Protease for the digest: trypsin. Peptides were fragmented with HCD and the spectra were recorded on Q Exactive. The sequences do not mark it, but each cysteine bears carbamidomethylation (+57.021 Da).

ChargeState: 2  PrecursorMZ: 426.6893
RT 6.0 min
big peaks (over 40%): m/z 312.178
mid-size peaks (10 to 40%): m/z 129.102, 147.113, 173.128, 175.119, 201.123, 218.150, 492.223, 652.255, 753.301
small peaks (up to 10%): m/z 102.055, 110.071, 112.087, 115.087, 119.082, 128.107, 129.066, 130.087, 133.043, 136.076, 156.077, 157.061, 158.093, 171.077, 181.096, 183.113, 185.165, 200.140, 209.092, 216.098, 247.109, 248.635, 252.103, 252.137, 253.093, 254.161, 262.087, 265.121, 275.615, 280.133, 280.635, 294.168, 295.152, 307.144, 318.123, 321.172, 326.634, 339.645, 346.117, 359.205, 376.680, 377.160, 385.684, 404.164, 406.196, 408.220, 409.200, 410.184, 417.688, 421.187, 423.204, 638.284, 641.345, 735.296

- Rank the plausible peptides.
  1) VTCANCK [99%]

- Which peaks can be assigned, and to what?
  y1 at 147.113; y2 at 307.144; y3 at 421.187; y4 at 492.223; y5 at 652.255; y5^2+ at 326.634; y6 at 753.301; b2 at 201.123; y1-H2O at 129.102; y1-NH3 at 130.087; y3-NH3 at 404.164; y6-H2O at 735.296; b2-H2O at 183.113; a2 at 173.128; parent-H2O^2+ at 417.688; internal CAN at 346.117; immonium C(cam) at 133.043

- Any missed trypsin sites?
  Missed cleavages: none.

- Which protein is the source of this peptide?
  Zinc finger MYM-type protein 2 (ZMYM2, Q9UBW7, Homo sapiens), residues 329 to 335; the same sequence is also encoded elsewhere (other genes: 2).